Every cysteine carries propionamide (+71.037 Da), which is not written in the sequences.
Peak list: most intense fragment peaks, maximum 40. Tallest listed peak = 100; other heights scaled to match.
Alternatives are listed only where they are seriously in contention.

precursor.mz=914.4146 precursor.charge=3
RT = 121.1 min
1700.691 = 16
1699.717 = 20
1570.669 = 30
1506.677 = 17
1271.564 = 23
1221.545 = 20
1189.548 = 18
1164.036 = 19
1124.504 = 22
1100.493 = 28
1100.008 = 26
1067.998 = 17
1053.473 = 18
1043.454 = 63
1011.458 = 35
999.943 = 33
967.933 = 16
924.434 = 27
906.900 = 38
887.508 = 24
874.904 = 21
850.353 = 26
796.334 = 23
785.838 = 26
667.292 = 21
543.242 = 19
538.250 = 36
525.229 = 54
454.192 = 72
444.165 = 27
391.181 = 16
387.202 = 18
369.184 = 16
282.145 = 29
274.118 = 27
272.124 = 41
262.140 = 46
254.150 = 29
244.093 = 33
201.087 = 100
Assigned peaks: y2 (262.14), y3 (391.18), y4 (538.25), y5 (667.29), y6 (796.33), y7 (924.43), y8 (1053.47), y9 (1124.50), y13 (1570.67), y13²⁺ (785.84), y14 (1699.72), y14²⁺ (850.35), y15²⁺ (906.90), y16²⁺ (999.94), y17²⁺ (1043.45), y18²⁺ (1100.01), y20²⁺ (1164.04), y21²⁺ (1221.55), b2 (201.09), b6 (543.24), y13-CH4SO (1506.68), y15-CH4SO²⁺ (874.90), y17-CH4SO²⁺ (1011.46), y18-CH4SO²⁺ (1068.00), y21-CH4SO²⁺ (1189.55), b3-H2O (282.15), b5-H2O (454.19), b6-H2O (525.23), int(DGA) (244.09), int(VDG) (272.12), int(SW) (274.12), int(LSW) (387.20)
Potential peptides:
  EAVDGALSWLEGNQM(ox)AEKEEFEDK | 0.99
PTMs: oxidation on M15
Monoisotopic mass: 2740.2174 Da
Matched intensity: 85%
Backbone bonds with an ion: 17 of 23
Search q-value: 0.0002
Observed mass: 2740.222 Da
Stretches of unproven order: E1-A2, G5-A6, G12-M15, D23-K24

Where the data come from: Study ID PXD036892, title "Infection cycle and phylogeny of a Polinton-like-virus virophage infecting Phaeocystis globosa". Experimental condition: method: Q Exactive HF. For digestion, trypsin was used. Fragmentation = HCD.